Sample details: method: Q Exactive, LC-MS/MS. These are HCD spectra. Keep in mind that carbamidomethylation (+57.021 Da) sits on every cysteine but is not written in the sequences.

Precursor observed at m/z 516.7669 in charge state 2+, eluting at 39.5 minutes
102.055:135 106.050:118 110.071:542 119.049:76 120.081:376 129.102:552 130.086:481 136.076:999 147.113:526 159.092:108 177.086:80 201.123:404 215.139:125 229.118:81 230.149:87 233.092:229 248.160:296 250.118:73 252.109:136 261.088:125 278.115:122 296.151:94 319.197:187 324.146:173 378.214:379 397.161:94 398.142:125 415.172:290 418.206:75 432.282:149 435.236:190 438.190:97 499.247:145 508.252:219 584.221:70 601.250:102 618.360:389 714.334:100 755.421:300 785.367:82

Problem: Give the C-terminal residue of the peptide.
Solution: That is lysine (K).

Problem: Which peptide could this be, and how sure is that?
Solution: YNHWLATK
Probability: 99%
Runners-up: none close

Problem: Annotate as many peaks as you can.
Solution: [(136.08, "immonium Y"), (129.10, "y1-18"), (110.07, "immonium H"), (147.11, "y1"), (130.09, "y1-17"), (618.36, "y5"), (378.21, "y6(2+)"), (755.42, "y6"), (248.16, "y2"), (415.17, "b3"), (508.25, "precursor-17(2+)"), (435.24, "y7(2+)"), (319.20, "y3"), (324.15, "internal HW"), (432.28, "y4"), (252.11, "internal NH"), (398.14, "b3-17"), (261.09, "b2-17"), (278.12, "b2"), (159.09, "immonium W"), (601.25, "b4"), (714.33, "b5"), (438.19, "internal NHW"), (296.15, "internal HW-28"), (397.16, "b3-18"), (230.15, "y2-18"), (785.37, "b6"), (250.12, "a2"), (584.22, "b4-17")]

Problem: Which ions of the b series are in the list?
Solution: b2, b3, b4, b5 and b6.